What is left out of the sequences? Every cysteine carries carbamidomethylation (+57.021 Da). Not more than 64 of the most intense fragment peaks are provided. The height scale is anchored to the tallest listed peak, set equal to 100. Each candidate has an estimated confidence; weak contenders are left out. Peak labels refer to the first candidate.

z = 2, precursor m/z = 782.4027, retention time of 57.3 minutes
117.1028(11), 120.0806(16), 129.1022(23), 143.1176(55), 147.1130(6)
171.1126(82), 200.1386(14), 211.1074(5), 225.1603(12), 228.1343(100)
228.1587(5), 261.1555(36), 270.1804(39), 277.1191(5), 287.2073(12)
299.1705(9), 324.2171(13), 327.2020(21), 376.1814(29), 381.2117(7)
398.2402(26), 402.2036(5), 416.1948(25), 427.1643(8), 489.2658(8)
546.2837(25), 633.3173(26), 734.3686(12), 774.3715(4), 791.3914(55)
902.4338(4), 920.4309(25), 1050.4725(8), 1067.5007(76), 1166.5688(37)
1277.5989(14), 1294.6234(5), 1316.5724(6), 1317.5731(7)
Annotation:
internal-VQ	228.1343
b2	171.1126
y10	1067.5007
y8	791.3914
a2	143.1176
b3	270.1804
y11	1166.5688
y2	261.1555
y3	376.1814
y6	633.3173
b4	398.2402
y9	920.4309
y5	546.2837
y1-H2O	129.1022
internal-VVQ	327.2020
immonium F	120.0806
y12-NH3	1277.5989
internal-VQ-CO	200.1386
y7	734.3686
y10-NH3	1050.4725
y4	489.2658
b4-NH3	381.2117
y1	147.1130
y12	1294.6234
internal-FE	277.1191
y8-NH3	774.3715
Leading candidate: AVVQVFEGTSGIDNK (confidence 99%)
Molecular formula: C68H110N18O24 | Matched intensity: 86% | Bonds covered: 13 of 14 | Measured neutral mass: 1562.791 Da

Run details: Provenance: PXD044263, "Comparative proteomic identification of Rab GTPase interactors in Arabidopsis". The analysed material came from Arabidopsis thaliana. Experimental condition: strain: Col-0; material: roots; treatment: naphthyl acetic acid; dose: 5 µM; time: 3 days after treatment (17 days growth); medium: 0.3x Murashige and Skoog, 1% sucrose, liquid; extract: anti-GFP co-immunoprecipitation of crosslinked microsomes. Enzymatic digestion was performed using trypsin. The data come from Q Exactive.